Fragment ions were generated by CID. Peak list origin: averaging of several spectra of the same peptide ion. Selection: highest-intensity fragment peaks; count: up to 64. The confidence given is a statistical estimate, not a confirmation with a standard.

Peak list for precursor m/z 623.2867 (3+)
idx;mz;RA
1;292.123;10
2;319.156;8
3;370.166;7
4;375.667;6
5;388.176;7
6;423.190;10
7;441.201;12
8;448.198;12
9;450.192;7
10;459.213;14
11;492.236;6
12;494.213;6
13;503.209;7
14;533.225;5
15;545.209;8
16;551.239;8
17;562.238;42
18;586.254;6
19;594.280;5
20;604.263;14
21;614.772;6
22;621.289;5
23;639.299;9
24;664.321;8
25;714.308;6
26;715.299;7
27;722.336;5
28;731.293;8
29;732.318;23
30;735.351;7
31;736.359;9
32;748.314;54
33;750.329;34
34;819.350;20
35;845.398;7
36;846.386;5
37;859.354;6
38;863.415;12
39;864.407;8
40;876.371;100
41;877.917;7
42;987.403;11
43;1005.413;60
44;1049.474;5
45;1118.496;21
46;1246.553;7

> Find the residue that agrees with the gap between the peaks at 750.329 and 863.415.
The peaks are 113.086 apart, matching leucine or isoleucine (L/I) with residue mass 113.084.

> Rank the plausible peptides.
1. GAATSAYQIEGAWNEDGK (99%)

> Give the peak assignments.
y3 (319.156) | y4 (448.198) | y5 (562.238) | y6 (748.314) | y7 (819.350) | y8 (876.371) | y9 (1005.413) | y9++ (503.209) | y10 (1118.496) | y11 (1246.553) | b5 (388.176) | b6 (459.213) | b8 (750.329) | b9 (863.415) | b11 (1049.474) | y5-NH3 (545.209) | y6-NH3 (731.293) | y9-H2O (987.403) | y10-NH3++ (551.239) | y11-H2O++ (614.772) | b5-H2O (370.166) | b6-H2O (441.201) | b7-H2O (604.263) | b8-H2O (732.318) | b9-H2O (845.398) | b9-NH3 (846.386) | a8 (722.336) | internal-YQ (292.123) | internal-SAYQ (450.192) | b9 isotope (864.407)

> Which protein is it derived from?
4-hydroxy-7-methoxy-3-oxo-3,4-dihydro-2H-1,4-benzoxazin-2-yl glucoside beta-D-glucosidase 1, chloroplastic (GLU1, P49235), residues 85 to 102; number of other genes with the same peptide: 1.